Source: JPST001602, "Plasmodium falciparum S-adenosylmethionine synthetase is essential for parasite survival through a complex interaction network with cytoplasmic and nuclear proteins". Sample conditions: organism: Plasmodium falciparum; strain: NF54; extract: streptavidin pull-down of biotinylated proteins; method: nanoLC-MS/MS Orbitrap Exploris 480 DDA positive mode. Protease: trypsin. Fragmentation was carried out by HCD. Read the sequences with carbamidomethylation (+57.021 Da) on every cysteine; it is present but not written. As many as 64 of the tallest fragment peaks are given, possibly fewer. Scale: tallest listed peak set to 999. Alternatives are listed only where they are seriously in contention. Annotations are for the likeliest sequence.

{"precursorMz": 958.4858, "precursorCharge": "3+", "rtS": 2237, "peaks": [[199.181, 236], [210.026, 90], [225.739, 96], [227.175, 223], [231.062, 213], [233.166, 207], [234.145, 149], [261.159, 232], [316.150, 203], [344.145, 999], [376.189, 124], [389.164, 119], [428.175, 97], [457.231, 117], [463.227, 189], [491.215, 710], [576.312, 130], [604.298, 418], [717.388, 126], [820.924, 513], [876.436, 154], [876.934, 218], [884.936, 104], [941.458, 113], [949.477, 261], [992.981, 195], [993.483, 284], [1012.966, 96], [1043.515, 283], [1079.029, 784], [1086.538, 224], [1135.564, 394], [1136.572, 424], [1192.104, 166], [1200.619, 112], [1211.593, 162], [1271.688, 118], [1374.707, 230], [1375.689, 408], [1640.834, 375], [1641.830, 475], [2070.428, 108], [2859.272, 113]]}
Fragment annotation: 199.18 -> int. LI-CO, 227.18 -> int. LI, 231.06 -> b2, 233.17 -> int. LF-CO, 234.15 -> y2, 261.16 -> int. LF, 316.15 -> a3, 344.15 -> b3, 376.19 -> int. DLF, 389.16 -> int. ATSE, 491.22 -> b4, 604.30 -> b5, 717.39 -> b6, 820.92 -> y14 2+, 876.44 -> y15-NH3 2+, 876.93 -> y15-NH3 2+ iso1, 884.94 -> y15 2+, 949.48 -> y8, 992.98 -> y17 2+, 993.48 -> y17 2+ iso1, 1043.52 -> y18 2+, 1079.03 -> y19 2+, 1086.54 -> y9, 1135.56 -> y20 2+, 1192.10 -> y21 2+, 1640.83 -> y14, 1641.83 -> y14 iso1
Likeliest peptide: DDLFLIATSEQPLCALHKDETIESK [almost certain]
Modifications: only the fixed ones
Elemental formula: C125H201N31O44S
Theoretical neutral mass: 2872.4164 Da
Precursor error: +6.7 ppm
Backbone bonds with an ion: 12 of 24
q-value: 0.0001
Measured neutral mass: 2872.436 Da
Order not fixed by the main ion series: S9-E10, P12-L16, K18-E23, S24-K25